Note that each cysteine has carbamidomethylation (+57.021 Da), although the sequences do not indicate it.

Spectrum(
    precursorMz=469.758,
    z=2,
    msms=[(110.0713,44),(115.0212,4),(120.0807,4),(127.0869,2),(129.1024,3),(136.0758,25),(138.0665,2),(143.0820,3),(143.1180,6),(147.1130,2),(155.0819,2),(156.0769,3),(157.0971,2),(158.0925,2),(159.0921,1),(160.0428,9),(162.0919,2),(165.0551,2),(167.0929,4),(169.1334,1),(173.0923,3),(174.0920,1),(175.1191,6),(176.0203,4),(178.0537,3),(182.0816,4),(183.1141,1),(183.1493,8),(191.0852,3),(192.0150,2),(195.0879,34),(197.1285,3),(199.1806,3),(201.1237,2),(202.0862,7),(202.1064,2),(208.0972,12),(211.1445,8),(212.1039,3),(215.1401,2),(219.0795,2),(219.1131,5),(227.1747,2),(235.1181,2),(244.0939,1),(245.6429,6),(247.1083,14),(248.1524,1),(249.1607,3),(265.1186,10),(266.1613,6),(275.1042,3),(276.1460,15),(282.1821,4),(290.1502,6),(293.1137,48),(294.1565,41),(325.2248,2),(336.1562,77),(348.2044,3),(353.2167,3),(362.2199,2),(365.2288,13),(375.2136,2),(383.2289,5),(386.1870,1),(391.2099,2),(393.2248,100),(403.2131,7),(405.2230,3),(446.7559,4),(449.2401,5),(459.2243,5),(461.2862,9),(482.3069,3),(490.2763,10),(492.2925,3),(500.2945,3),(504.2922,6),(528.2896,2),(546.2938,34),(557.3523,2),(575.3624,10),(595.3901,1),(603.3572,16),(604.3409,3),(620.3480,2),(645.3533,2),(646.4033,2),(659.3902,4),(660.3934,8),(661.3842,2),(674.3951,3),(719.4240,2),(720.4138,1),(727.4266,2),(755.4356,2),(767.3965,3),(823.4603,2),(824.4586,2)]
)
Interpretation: TYAPLAFR (prob. 55%); alternatively another sequence or form (prob. 45%)
Measured neutral mass: 937.501 Da
Fragment assignments: 120.08 = immonium F | 136.08 = immonium Y | 158.09 = y_1-NH3 | 175.12 = y_1 | 247.11 = b_2-H2O | 265.12 = b_2 | 282.18 = internal APL | 336.16 = b_3 | 353.22 = internal APLA | 375.21 = y_3-H2O | 393.22 = y_3 | 546.29 = b_5 | 603.36 = y_5 | 674.40 = y_6

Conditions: Sample from Mus musculus. Enzyme: trypsin. Acquisition was done on Orbitrap Fusion Lumos. Fragments with a clear isotope pattern were recalculated as singly charged ions.